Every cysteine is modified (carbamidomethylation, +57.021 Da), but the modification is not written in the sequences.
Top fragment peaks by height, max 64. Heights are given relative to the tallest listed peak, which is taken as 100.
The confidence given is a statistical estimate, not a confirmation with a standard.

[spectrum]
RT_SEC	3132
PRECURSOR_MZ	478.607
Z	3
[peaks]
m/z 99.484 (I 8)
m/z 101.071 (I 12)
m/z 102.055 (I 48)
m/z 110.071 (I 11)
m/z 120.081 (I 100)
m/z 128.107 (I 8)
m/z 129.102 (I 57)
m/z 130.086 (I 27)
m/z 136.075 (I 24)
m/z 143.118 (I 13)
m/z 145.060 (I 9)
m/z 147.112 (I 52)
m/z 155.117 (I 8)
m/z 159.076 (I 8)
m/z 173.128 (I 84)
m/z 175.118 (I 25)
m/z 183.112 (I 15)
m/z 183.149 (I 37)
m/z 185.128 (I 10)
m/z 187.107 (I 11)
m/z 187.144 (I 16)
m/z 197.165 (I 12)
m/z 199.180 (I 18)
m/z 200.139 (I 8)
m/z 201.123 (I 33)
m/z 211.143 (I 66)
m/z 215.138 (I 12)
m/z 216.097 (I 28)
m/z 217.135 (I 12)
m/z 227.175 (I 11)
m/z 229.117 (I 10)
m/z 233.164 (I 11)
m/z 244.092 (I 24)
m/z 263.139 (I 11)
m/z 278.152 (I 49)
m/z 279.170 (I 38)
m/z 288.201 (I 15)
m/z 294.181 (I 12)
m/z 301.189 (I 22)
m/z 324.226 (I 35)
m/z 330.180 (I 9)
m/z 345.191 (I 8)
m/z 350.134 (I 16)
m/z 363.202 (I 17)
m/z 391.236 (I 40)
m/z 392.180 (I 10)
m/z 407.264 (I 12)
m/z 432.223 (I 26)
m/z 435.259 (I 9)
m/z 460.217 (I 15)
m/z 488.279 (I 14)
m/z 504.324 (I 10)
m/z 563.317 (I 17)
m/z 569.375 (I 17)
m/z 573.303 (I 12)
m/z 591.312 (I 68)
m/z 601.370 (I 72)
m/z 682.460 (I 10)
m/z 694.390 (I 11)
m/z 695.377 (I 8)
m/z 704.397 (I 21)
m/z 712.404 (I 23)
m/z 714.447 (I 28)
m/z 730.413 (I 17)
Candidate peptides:
1. KAYDLIEPIIMK, probability 99%
Modified residues: none; Chemical formula: C67H112N14O18S; Calculated mass: 1432.8000 Da; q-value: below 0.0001; Protein match: phosphogluconate dehydrogenase (NADP(+)-dependent, decarboxylating) (PTTT1_LOCUS53780, A0A8J9T7Q1); Location: 128-139; Species: Phaeodactylum tricornutum; Precursor neutral mass: 1432.799 Da; Order taken from the database: K1-A2, D4-L5
Marked peaks:
  601.37 y5+
  591.31 b5+
  129.10 y1-H2O+
  147.11 y1+
  278.15 y2+
  102.06 E immonium
  391.24 y3+
  324.23 int(PII)
  130.09 y1-NH3+
  136.08 Y immonium
  712.40 y6-H2O+
  301.19 y5++
  704.40 b6+
  363.20 b3+
  563.32 a5+
  730.41 y6+
  350.13 int(AYD)
  460.22 b4-H2O+
  183.11 b2-NH3+
  573.30 b5-H2O+
  504.32 y4+
  392.18 int(YDL)
  200.14 b2+
  345.19 b3-H2O+

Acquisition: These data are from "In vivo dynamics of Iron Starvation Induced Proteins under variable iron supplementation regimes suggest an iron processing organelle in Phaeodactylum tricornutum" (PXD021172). The sample was sourced from Phaeodactylum tricornutum. Sample details: material: cells. Digested with trypsin. The instrument used was Q Exactive Plus.